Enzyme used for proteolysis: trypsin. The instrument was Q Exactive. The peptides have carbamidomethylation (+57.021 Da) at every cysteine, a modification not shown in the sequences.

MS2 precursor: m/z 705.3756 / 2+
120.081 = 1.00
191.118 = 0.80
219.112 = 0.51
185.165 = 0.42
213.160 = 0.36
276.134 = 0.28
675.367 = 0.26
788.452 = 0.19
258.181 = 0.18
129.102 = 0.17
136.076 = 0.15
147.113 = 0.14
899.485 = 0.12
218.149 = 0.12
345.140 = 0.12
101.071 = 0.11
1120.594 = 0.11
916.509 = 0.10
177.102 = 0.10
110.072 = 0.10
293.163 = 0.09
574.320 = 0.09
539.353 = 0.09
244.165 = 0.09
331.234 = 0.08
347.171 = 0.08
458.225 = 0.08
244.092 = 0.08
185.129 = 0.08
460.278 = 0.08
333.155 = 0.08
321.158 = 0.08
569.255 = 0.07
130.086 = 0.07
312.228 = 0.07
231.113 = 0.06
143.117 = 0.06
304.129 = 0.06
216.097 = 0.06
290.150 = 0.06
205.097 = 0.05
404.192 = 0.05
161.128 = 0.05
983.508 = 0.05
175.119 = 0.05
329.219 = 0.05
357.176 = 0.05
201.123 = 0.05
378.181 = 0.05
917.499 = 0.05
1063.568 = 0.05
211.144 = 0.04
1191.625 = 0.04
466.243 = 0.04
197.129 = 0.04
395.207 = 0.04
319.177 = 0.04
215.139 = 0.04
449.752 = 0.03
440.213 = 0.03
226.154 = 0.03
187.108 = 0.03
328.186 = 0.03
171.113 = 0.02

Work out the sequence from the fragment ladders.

The 2+ precursor at m/z 705.3756 corresponds to a neutral mass of 1408.737 Da.

The y-ion series, read from the C-terminus, with a start of 19.018 (water plus a proton):
y1 147.113: +128.095 = K
y2 218.149: +71.036 = A
y3 331.234: +113.085 = L/I
y4 460.278: +129.044 = E
y5 574.320: +114.042 = N
y6 675.367: +101.047 = T
y7 788.452: +113.085 = L/I
y8 916.509: +128.057 = Q
y9 1063.568: +147.059 = F
y10 1120.594: +57.026 = G
y11 1191.625: +71.031 = A
Step from the final y ion to the whole peptide (MH+): 218.12 = tentatively A + F, order unknown

b ladder from the N-terminus, baseline proton = 1.007:
b2 219.112: +218.105 = tentatively A + F, order unknown
b3 290.150: +71.038 = A
b4 347.171: +57.021 = G

These steps get as far as [218.105]AGFQLTNELAK, leaving the gaps open. Leu and Ile weigh the same, so both are written L.

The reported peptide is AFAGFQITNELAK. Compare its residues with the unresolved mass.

The gap of 218.105 is AF, calculated 218.106.
Whole peptide: calculated 1408.735 Da, measured 1408.737.

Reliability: 0.99
Explained peaks: immonium Q = 101.071, immonium F = 120.081, y1-H2O = 129.102, y1-NH3 = 130.086, y1 = 147.113, int GF-CO = 177.102, int LA = 185.129, a2 = 191.118, int IT-H2O = 197.129, y2-NH3 = 201.123, int GF = 205.097, int IT = 215.139, int TN = 216.097, y2 = 218.149, b2 = 219.112, int NE = 244.092, int FQ = 276.134, b3 = 290.150, a4 = 319.177, y3 = 331.234, int GFQ = 333.155, int TNE = 345.140, b4 = 347.171, int NEL = 357.176, int AGFQ = 404.192, y8-H2O++ = 449.752, int ITNE = 458.225, y4 = 460.278, y5 = 574.320, y6 = 675.367, y7 = 788.452, y8-NH3 = 899.485, y8 = 916.509, y9 = 1063.568, y10 = 1120.594, y11 = 1191.625